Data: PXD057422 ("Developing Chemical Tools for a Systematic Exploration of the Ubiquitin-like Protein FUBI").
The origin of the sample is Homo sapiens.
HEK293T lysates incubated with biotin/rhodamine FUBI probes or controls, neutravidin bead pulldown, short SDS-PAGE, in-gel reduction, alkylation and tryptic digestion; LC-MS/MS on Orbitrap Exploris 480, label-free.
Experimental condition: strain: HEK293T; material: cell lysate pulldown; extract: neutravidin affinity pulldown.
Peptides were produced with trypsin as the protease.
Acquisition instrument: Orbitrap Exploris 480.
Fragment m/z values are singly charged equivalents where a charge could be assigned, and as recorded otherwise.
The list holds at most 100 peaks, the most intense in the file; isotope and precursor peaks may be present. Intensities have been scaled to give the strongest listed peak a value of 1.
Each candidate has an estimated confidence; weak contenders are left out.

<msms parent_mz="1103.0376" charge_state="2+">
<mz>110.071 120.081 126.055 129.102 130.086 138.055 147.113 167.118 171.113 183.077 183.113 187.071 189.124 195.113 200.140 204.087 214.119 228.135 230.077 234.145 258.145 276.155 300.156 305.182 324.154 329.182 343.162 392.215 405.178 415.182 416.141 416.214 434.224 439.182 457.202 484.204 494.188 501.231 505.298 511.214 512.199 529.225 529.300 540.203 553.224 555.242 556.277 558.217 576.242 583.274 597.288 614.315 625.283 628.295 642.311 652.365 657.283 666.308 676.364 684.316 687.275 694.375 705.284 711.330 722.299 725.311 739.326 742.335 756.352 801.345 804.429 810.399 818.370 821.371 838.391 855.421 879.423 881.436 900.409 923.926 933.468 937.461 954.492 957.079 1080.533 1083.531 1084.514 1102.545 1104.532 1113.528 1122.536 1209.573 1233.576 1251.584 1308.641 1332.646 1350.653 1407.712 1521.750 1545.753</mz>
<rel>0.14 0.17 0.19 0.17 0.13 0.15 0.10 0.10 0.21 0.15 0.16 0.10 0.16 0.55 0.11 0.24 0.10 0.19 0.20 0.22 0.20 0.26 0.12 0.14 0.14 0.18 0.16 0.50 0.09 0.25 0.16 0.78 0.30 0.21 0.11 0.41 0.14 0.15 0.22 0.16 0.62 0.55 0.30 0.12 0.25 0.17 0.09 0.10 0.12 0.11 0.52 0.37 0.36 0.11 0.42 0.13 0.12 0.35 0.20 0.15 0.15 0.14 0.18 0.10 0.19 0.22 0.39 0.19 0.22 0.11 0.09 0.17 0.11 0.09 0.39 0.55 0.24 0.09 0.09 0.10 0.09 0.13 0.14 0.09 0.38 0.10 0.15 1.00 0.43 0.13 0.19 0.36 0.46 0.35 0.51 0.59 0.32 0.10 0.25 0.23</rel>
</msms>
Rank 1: ADAAPDEKVLDSGFREIEN(deam)K
P(correct): 40%
Observed mass: 2204.061 Da
Labelled peaks:
147.113 → y1
1080.533 → y9
1308.641 → y11
1407.712 → y12
187.071 → b2
129.102 → y1-H2O
130.086 → y1-NH3
881.436 → y15-H2O++
879.423 → b9-H2O
1251.584 → b13-H2O
120.081 → immonium F